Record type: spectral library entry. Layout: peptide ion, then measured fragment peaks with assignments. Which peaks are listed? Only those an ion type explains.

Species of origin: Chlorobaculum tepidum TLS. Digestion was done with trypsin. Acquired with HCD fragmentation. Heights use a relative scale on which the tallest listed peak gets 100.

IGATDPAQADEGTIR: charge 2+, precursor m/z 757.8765
185.092 2 int(DP-CO)
199.071 3 int(TD-H2O)
200.103 2 int(AQ)
212.103 5 int(GAT-H2O)
213.087 2 int(DP)
217.082 4 int(TD)
230.113 5 int(GAT)
242.150 8 b3+
245.076 1 int(DE)
270.108 5 int(ATD-H2O)
271.176 2 y2-NH3+
284.124 2 int(DPA)
288.119 3 int(ATD)
288.203 3 y2+
297.156 9 int(PAQ)
325.187 3 b4-H2O+
343.197 2 b4+
345.140 8 int(GATD)
368.193 2 int(PAQA)
389.251 1 y3+
412.183 2 int(DPAQ)
429.245 1 y4-NH3+
436.217 2 y8-H2O++
440.214 3 b5-H2O+
446.272 14 y4+
458.225 4 b5+
483.220 4 int(PAQAD)
520.753 2 y10-NH3++
529.267 7 y10++
557.305 3 y5-H2O+
575.315 31 y5+
673.315 1 y6-NH3+
690.341 12 y6+
761.378 23 y7+
871.425 3 y8-H2O+
872.411 8 y8-NH3+
889.436 19 y8+
943.449 1 y9-NH3+
960.474 20 y9+
1039.515 4 y10-H2O+
1040.502 5 y10-NH3+
1057.526 100 y10+
1172.552 10 y11+
1273.600 5 y12+
1344.636 1 y13+
1401.658 3 y14+
Estimated probability: 0.99

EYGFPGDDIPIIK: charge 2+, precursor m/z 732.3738
183.149 6 int(IP-CO)
205.097 5 int(GF)
211.144 16 int(IP)
221.091 4 int(YG)
242.186 4 y2-H2O+
260.197 19 y2+
265.118 45 a2+
270.108 10 int(PGD)
275.103 67 b2-H2O+
293.113 16 b2+
324.228 13 int(IPI)
332.124 11 b3-H2O+
350.135 21 b3+
385.135 27 int(PGDD)
470.334 100 y4+
484.276 24 y9++
498.220 24 int(PGDDI)
583.418 19 y5+
595.273 9 int(PGDDIP)
870.492 13 y8+
967.546 87 y9+
1171.637 7 y11+
Estimated probability: 0.99